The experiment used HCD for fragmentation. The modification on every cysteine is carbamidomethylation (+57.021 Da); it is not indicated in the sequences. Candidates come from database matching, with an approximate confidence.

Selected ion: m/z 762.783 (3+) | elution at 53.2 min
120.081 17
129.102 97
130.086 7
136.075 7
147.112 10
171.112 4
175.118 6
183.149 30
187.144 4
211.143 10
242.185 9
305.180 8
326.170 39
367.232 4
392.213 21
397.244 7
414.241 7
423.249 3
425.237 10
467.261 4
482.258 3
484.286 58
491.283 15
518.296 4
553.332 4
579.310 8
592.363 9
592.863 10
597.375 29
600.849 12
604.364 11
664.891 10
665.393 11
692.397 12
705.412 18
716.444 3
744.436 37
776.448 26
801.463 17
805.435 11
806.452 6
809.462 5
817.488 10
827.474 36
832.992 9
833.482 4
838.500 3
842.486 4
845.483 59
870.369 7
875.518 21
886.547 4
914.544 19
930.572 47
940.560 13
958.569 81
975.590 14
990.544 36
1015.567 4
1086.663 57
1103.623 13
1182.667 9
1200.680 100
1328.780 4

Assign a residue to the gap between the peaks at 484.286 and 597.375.
Gap: 113.089 | Match: leucine or isoleucine (L/I) | Residue mass: 113.084

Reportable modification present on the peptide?
No modifications to list.

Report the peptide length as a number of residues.
21 residues.

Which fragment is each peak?
120.081 b2-17^2+
129.102 y1-18
130.086 y1-17
147.112 y1
171.112 int VA
183.149 int PL-28
211.143 int PL
242.185 int IK
305.180 y3
326.170 int PLD
392.213 y4
414.241 b7-18^2+
423.249 b7^2+
425.237 int PLDV
467.261 b4-17
484.286 b4
491.283 y5
592.363 b10^2+
592.863 b10^2+ isotope
597.375 b5
600.849 y12^2+
604.364 y6
664.891 y13^2+
665.393 y13^2+ isotope
705.412 y7
716.444 a6
744.436 b6
776.448 y8
817.488 a7
827.474 b7-18
832.992 b15-18^2+
833.482 b15-17^2+
845.483 b7
875.518 y9
930.572 a8
940.560 b8-18
958.569 b8
990.544 y10
1086.663 b9
1103.623 y11
1182.667 y12-18
1200.680 y12
1328.780 y13

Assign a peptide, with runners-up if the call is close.
1. RVIDLFTIKPLDVATIVSSAK (99%)

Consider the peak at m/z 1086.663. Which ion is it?
Peak m/z 1086.663 -> b9: the first 9 residues (RVIDLFTIK), charge 1+.

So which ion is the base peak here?
It is y12 at m/z 1200.680: the last 12 residues (PLDVATIVSSAK), charge 1+.

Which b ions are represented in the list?
b4, b5, b6, b7, b8, b9 and b10.

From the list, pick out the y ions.
y1, y3, y4, y5, y6, y7, y8, y9, y10, y11, y12 and y13.